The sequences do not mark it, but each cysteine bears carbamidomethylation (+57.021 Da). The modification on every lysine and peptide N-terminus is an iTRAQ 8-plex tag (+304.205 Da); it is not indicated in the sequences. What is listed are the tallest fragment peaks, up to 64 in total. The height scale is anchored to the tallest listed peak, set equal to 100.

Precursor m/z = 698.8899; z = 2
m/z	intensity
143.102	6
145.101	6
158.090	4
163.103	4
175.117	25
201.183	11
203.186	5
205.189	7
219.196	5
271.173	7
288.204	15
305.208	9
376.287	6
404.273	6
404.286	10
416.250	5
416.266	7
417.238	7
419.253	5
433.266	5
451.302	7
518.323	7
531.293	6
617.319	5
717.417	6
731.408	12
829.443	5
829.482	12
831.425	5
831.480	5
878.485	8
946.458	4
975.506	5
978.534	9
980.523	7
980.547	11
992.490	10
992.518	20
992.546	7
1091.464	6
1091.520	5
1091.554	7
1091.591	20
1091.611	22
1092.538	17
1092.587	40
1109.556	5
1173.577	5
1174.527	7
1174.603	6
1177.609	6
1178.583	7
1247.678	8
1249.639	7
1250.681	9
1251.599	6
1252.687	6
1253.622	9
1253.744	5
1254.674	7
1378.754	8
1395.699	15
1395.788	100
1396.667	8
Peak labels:
- 175.117: y1 +R
- 288.204: y2 +L
- 417.238: y3 +E
- 617.319: y5 +AE
- 978.534: y8 +FIT
- 419.253: b1 +N
- 980.547: b6
- 1109.556: b7 +E
- 158.090: y1-NH3
- 271.173: y2-NH3
- 1091.554: b7-H2O
- 1092.538: b7-NH3
Top candidate: NFITAEELR
ID confidence: 0.99
Other contenders: -
Formula: C55[13C]7H101N16[15N]O19
Theoretical neutral mass: 1395.7665 Da
Explained intensity: 18%
Backbone bonds with an ion: 5 of 8
Protein: Actinin alpha 4 (ACTN4, A0ABI8AA22)
Protein positions: 973-981
Neutral mass: 1395.765 Da
Order taken from the database: F2-T4, A5-E6

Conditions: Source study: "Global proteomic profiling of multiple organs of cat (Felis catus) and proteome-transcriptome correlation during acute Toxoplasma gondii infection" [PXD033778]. Taxon: Felis catus. Sample details: time: 7 days post-infection. Proteins were proteolysed with trypsin. The instrument was TripleTOF 5600.